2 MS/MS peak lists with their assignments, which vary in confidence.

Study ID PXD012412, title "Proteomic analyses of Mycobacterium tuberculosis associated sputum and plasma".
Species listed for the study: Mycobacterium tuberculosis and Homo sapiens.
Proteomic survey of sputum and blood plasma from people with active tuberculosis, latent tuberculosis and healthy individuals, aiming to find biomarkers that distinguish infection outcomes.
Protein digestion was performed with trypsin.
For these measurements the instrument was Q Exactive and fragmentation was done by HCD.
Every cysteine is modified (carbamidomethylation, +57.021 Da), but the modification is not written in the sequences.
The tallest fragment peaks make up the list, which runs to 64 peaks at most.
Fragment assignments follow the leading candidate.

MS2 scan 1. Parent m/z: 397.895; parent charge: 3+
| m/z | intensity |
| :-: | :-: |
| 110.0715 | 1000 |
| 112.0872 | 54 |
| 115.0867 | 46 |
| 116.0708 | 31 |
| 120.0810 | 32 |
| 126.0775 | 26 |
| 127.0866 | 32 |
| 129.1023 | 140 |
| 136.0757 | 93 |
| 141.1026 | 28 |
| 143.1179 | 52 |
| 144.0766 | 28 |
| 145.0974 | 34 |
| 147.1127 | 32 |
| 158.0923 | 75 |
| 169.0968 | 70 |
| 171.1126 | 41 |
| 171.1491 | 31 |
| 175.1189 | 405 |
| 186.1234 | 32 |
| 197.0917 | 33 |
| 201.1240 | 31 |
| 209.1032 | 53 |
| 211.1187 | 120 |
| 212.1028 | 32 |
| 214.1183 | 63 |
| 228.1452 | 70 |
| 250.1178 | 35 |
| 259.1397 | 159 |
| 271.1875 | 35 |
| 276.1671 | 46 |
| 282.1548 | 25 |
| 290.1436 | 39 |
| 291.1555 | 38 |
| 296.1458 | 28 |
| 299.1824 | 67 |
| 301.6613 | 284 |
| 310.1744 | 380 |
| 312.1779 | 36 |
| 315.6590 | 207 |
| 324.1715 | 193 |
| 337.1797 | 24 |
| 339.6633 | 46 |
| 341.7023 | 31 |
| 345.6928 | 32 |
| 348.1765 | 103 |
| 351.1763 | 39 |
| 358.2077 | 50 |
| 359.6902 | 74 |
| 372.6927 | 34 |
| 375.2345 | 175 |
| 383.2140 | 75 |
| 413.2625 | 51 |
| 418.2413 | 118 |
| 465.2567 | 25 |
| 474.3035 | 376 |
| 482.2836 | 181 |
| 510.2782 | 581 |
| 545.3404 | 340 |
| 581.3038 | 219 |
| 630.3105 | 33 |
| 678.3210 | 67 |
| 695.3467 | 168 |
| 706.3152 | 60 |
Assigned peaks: 175.12 (y1); 276.17 (y2); 375.23 (y3); 474.30 (y4); 545.34 (y5); 341.70 (y6 2+); 228.15 (b2); 299.18 (b3); 510.28 (b5); 324.17 (b6 2+); 359.69 (b7 2+); 158.09 (y1-NH3); 259.14 (y2-NH3); 358.21 (y3-NH3); 211.12 (b2-NH3); 282.15 (b3-NH3); 630.31 (b6-NH3); 315.66 (b6-NH3 2+); 351.18 (b7-NH3 2+); 271.19 (a3); 482.28 (a5); 141.10 (int AP-CO); 143.12 (int AV-CO); 169.10 (int AP); 171.11 (int AV); 201.12 (int VT); 209.10 (int HA); 212.10 (int PN); 110.07 (immonium H); 112.09 (immonium R-NH3)
Proposed sequence: ARAPNHAVVTR (firm)
Monoisotopic mass: 1190.6632 Da; Bonds covered: 8 of 10; Taxon: Homo sapiens

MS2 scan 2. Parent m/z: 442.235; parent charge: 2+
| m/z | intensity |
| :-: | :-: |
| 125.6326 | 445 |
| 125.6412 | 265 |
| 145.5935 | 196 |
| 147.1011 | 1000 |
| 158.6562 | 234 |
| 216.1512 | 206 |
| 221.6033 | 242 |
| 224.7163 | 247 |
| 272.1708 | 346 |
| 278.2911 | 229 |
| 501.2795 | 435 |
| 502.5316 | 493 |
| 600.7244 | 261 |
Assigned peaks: 272.17 (y2); 501.28 (y4)
Proposed sequence: DVAPTQPR (tentative)